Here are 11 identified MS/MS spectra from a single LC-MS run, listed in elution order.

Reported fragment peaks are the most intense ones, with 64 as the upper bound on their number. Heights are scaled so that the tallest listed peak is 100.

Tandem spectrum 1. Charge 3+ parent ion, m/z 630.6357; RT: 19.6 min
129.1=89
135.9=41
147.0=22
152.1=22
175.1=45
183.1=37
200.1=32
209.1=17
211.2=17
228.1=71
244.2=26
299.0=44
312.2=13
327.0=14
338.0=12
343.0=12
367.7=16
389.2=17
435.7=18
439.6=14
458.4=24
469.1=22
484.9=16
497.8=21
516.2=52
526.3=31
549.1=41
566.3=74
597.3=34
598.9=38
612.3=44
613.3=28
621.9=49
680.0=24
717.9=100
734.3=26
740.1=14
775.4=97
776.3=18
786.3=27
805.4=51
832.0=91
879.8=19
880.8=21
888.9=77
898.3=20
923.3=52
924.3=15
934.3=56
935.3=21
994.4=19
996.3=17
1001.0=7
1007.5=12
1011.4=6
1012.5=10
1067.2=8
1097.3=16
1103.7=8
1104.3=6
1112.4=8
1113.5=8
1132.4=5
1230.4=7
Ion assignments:
- 175.1: y1 +R
- 389.2: y3 +IT
- 526.3: y4 +H
- 786.3: y6 +ME
- 923.3: y7 +H
- 994.4: y8 +A
- 497.8: y8 2+
- 566.3: y9 2+ +H
- 717.9: y12 2+ +TSD
- 775.4: y13 2+ +D
- 832.0: y14 2+ +L
- 888.9: y15 2+ +N
- 228.1: b2 +IN
- 1104.3: b10
- 211.2: b2-NH3
- 200.1: a2
- 924.3: y7 iso1
Hits:
#1 INLDTSDHAHMEHITR - 99%
Modifications: none | Neutral mass: 1888.885 Da

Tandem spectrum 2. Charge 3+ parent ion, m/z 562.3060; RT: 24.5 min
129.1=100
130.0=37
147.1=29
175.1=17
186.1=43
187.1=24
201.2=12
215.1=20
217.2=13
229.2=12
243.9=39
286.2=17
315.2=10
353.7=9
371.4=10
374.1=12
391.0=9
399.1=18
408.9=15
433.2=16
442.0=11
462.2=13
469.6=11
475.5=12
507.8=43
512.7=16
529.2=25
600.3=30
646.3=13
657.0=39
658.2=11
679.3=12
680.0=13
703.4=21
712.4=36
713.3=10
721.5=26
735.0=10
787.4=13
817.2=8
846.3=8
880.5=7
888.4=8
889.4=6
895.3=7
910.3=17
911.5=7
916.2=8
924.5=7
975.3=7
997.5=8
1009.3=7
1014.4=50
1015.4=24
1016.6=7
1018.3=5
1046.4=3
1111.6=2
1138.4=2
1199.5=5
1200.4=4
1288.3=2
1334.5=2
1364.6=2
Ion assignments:
- 147.1: y1 +K
- 679.3: y6
- 408.9: y7 2+ +H
- 1014.4: y9 +PT
- 507.8: y9 2+
- 1199.5: y11 +GK
- 600.3: y11 2+
- 657.0: y12 2+ +I
- 721.5: y13 2+ +E
- 243.9: b3 +SGV
- 129.1: y1-H2O
- 201.2: y2-NH3
- 315.2: y3-NH3
- 997.5: y9-NH3
- 712.4: y13-H2O 2+
- 1015.4: y9 iso1
- 1200.4: y11 iso1
Hits:
#1 SGVEIGKPTHFTVNAK - 90%
Modifications: none | Neutral mass: 1683.896 Da

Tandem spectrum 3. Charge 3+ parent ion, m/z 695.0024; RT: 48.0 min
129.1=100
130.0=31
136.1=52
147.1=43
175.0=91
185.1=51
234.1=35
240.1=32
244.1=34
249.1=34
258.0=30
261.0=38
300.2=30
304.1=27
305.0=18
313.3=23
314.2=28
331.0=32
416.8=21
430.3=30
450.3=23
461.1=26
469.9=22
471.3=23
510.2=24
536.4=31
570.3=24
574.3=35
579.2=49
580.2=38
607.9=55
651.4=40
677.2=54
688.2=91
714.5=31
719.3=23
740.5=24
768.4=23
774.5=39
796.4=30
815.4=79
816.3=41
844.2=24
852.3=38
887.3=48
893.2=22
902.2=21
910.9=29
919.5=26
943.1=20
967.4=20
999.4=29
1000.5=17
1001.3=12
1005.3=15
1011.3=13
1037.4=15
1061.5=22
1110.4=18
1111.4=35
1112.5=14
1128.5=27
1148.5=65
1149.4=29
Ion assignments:
- 147.1: y1 +K
- 234.1: y2 +S
- 579.2: y5 +DTE
- 999.4: y9
- 1128.5: y10 +E
- 714.5: y13 2+ +NNA
- 258.0: b2 +EQ
- 129.1: y1-H2O
- 240.1: b2-H2O
- 1000.5: y9 iso1
Hits:
#1 EQVEAVNNAEGIIHDTESK - 90%
Modifications: none | Neutral mass: 2081.985 Da

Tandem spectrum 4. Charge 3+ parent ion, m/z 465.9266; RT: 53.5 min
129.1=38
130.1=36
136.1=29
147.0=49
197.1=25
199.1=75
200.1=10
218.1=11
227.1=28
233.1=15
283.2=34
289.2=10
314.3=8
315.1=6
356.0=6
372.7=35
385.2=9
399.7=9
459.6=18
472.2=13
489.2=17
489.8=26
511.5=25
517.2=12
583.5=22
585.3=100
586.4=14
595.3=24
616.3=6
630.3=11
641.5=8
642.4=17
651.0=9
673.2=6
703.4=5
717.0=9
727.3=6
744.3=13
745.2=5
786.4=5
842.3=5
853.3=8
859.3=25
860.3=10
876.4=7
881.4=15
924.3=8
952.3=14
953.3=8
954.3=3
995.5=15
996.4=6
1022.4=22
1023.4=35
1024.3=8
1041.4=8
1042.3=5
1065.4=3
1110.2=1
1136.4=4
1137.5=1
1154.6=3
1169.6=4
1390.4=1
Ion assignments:
- 147.0: y1 +K
- 218.1: y2 +A
- 289.2: y3 +A
- 744.3: y7
- 372.7: y7 2+
- 859.3: y8 +D
- 1022.4: y9 +Y
- 511.5: y9 2+
- 1169.6: y10 +F
- 585.3: y10 2+
- 227.1: b2 +LI
- 489.8: b8 2+
- 129.1: y1-H2O
- 727.3: y7-NH3
- 842.3: y8-NH3
- 356.0: b3-H2O
- 616.3: b11-H2O 2+
- 199.1: a2
- 136.1: Imm-Y
- 745.2: y7 iso1
- 860.3: y8 iso1
Hits:
#1 LIFYDLRGEAAK - 99%
Modifications: none | Neutral mass: 1394.758 Da

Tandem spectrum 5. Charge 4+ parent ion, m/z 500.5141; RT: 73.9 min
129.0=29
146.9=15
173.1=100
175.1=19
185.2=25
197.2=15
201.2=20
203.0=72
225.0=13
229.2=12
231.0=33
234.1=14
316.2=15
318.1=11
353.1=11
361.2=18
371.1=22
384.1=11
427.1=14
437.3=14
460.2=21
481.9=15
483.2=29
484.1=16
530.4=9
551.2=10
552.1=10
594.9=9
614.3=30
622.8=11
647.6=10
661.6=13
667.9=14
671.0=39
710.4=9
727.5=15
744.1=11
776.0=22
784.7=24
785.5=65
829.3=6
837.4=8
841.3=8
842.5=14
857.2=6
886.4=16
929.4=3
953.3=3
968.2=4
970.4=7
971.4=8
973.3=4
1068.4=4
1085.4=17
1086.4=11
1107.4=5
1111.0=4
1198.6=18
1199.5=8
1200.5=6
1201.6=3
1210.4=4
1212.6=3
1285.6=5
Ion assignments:
- 146.9: y1 +K
- 234.1: y2 +S
- 371.1: y3 +H
- 970.4: y8
- 614.3: y10 2+ +TR
- 671.0: y11 2+ +L
- 727.5: y12 2+ +L
- 784.7: y13 2+ +D
- 231.0: b2 +TE
- 318.1: b3 +S
- 437.3: b8 2+
- 129.0: y1-H2O
- 353.1: y3-H2O
- 953.3: y8-NH3
- 1210.4: y10-NH3
- 776.0: y13-H2O 2+
- 203.0: a2
Hits:
#1 TESIDLLTRELEDIHSK - 99%
Modifications: none | Neutral mass: 1998.027 Da

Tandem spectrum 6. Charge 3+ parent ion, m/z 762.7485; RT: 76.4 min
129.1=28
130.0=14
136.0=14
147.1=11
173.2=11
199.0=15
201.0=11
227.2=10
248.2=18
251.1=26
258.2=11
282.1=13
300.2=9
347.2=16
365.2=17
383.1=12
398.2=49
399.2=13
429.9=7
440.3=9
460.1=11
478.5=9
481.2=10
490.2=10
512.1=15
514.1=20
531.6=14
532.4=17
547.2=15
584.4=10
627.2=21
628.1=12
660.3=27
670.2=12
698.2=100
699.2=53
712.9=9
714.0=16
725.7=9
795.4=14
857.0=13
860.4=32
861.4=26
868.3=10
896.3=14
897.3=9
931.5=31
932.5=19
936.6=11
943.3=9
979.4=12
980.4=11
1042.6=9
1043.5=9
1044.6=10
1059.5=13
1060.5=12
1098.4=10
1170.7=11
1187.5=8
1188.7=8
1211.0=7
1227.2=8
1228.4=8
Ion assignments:
- 147.1: y1 +K
- 248.2: y2 +T
- 347.2: y3 +V
- 460.1: y4 +L
- 547.2: y5 +S
- 660.3: y6 +L
- 860.4: y8 +SI
- 931.5: y9 +A
- 1059.5: y10 +Q
- 1188.7: y11 +E
- 136.0: b2 2+ +RN
- 514.1: b4 +QD
- 627.2: b5 +L
- 698.2: b6 +A
- 795.4: b7 +P
- 398.2: b7 2+
- 896.3: b8 +T
- 1098.4: b10 +TT
- 714.0: b13 2+ +EQA
- 979.4: b9-H2O
- 129.1: a1 or y1-H2O
- 699.2: b6 iso1
- 897.3: b8 iso1
- 932.5: y9 iso1
Hits:
#1 RNQDLAPTTTEQASILSLVTK - 99%
Modifications: none | Neutral mass: 2285.224 Da

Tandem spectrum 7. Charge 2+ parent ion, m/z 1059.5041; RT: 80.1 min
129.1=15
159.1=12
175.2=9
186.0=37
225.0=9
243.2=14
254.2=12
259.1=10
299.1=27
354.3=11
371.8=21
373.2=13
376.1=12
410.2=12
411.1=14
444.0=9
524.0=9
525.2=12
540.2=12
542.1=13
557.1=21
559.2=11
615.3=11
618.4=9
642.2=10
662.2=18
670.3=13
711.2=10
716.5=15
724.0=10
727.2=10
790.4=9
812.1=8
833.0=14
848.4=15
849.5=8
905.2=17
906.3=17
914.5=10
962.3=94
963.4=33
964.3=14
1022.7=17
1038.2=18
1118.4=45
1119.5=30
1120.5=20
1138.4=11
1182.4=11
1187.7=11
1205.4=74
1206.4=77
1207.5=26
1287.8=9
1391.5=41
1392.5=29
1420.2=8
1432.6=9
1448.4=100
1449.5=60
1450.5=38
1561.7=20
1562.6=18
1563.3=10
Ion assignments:
- 376.1: y4
- 662.2: y7 +TGQ
- 848.4: y8 +W
- 905.2: y9 +G
- 962.3: y10 +G
- 1118.4: y12 +GV
- 1205.4: y13 +S
- 1391.5: y14 +W
- 1448.4: y15 +G
- 1561.7: y16 +I
- 186.0: b2 +GQ
- 299.1: b3 +I
- 557.1: b5 +EE
- 670.3: b6 +I
- 727.2: b7 +G
- 410.2: b4-H2O
- 411.1: b4-NH3
- 540.2: b5-NH3
- 1138.4: b11-H2O
- 642.2: a6
- 159.1: Imm-W
- 849.5: y8 iso1
- 963.4: y10 iso1
- 1119.5: y12 iso1
- 1392.5: y14 iso1
- 1449.5: y15 iso1
- 1562.6: y16 iso1
Hits:
#1 GQIEEIGWSGVGGWTGQGGSR - 99%
Modifications: none | Neutral mass: 2116.994 Da

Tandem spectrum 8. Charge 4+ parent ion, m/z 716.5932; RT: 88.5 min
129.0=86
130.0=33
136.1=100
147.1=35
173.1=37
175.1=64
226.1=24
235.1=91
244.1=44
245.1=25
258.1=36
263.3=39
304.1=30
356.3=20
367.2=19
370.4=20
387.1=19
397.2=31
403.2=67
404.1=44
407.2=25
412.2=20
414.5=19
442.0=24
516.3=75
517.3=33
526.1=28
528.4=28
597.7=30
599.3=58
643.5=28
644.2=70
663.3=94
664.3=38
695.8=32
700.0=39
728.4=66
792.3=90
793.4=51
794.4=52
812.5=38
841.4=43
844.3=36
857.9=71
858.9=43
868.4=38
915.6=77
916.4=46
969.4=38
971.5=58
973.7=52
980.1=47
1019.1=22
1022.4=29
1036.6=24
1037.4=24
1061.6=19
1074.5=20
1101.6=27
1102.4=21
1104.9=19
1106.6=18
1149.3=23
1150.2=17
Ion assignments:
- 175.1: y1 +R
- 304.1: y2 +E
- 403.2: y3 +V
- 516.3: y4 +L
- 663.3: y5 +M(ox)
- 792.3: y6 +E
- 695.8: y11 2+
- 258.1: b2 +KE
- 387.1: b3 +E
- 644.2: b5 +QE
- 844.3: b7 +LS
- 857.9: b14 2+
- 915.6: b15 2+ +D
- 980.1: b16 2+ +E
- 1036.6: b17 2+ +L
- 1074.5: a9
- 517.3: y4 iso1
- 664.3: y5 iso1
- 793.4: y6 iso1
Hits:
#1 KEEQELSEEDKQLQDELEM(ox)LVER - 99%
Modifications: oxidation on M19 | Neutral mass: 2862.344 Da

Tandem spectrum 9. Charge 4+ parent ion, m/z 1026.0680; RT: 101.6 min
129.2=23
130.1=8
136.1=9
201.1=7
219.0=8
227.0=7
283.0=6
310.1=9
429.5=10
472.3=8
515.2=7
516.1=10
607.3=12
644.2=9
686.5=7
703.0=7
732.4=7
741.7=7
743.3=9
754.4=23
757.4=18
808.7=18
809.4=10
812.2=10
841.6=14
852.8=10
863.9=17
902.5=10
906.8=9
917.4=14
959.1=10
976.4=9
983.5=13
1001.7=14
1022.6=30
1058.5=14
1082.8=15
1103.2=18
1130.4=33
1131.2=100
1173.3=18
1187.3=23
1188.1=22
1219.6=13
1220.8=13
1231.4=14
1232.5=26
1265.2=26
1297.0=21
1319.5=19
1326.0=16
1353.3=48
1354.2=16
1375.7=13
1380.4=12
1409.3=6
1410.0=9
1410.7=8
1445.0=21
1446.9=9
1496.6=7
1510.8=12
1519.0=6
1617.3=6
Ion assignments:
- 310.1: y2 +YK
- 1130.4: y19 2+
- 754.4: y19 3+
- 1187.3: y20 2+ +I
- 863.9: y22 3+ +CI
- 1353.3: y23 2+ +D
- 902.5: y23 3+
- 1409.3: y24 2+ +L
- 1445.0: y25 2+ +A
- 644.2: b7
- 757.4: b8 +I
- 607.3: b12 2+
- 808.7: b16 2+
- 1082.8: b21 2+
- 129.2: y1-H2O
- 472.3: a5
- 136.1: Imm-Y
Hits:
#1 KEGNASGITLLEALDCIIPPQRPTNKPLRLPLQDVYK - 90%
Modifications: none | Neutral mass: 4100.243 Da

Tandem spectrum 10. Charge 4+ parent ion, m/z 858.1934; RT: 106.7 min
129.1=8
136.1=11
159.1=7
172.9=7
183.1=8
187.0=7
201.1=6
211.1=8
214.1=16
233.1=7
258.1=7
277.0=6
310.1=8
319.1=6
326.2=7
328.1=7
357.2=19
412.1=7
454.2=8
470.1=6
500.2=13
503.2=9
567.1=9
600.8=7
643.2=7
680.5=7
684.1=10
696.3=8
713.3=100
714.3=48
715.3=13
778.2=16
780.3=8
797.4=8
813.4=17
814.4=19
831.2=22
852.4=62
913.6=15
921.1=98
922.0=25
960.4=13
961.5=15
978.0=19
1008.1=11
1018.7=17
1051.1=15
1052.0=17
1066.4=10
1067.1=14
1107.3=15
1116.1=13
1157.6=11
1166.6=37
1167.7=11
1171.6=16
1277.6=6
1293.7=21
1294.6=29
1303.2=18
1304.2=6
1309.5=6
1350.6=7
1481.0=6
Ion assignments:
- 319.1: y3 +SGR
- 503.2: y5 +AL
- 713.3: y7 +PI
- 357.2: y7 2+
- 913.6: y9 +SI
- 1171.6: y11 +EE
- 1309.5: y23 2+
- 643.2: b5
- 813.4: b7 +GI
- 960.4: b8 +F
- 1066.4: b18 2+
- 1067.1: b28 3+
- 214.1: y2-H2O
- 696.3: y7-NH3
- 129.1: a1
- 258.1: a2
- 1293.7: b11 or b22-H2O 2+
- 159.1: Imm-W
- 714.3: y7 iso1
Hits:
#1 RELLMGIFEM(ox)GWEKPSPIQEESIPIALSGR - 90%
Modifications: oxidation on M10 | Neutral mass: 3428.744 Da

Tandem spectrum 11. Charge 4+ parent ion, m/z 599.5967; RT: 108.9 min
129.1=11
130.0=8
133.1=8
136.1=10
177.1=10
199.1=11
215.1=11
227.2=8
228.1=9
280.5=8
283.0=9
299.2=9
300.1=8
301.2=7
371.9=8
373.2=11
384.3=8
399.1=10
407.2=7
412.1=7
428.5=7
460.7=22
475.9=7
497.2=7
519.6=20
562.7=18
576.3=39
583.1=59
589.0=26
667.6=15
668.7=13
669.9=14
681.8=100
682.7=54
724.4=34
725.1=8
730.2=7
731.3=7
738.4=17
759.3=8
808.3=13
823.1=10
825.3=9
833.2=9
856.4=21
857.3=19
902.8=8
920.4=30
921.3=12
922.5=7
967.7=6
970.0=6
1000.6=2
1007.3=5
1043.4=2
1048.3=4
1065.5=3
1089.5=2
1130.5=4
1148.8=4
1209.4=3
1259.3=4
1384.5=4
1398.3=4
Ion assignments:
- 920.4: y7
- 460.7: y7 2+
- 399.1: b6 2+
- 576.3: b9 2+ +ELI
- 681.8: b11 2+ +PN
- 738.4: b12 2+ +I
- 384.3: y3-NH3
- 1130.5: y9-NH3
- 129.1: a1
- 921.3: y7 iso1
Hits:
#1 RLQELRELIPNIPFQM(ox)LLR - 90%
Modifications: oxidation on M16 | Neutral mass: 2394.358 Da

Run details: Sample origin: Xenopus laevis. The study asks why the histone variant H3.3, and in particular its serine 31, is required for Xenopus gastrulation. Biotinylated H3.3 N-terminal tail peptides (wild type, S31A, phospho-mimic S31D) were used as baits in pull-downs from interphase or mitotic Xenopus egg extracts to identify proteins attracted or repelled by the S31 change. Recorded for this sample: material: egg extract; extract: biotinylated H3.3 N-terminal tail peptide pull-down, streptavidin beads. The enzyme used for digestion was trypsin. MS instrument: Orbitrap Fusion | fragmentation: HCD. Expect fragment mass errors of up to 0.5 m/z.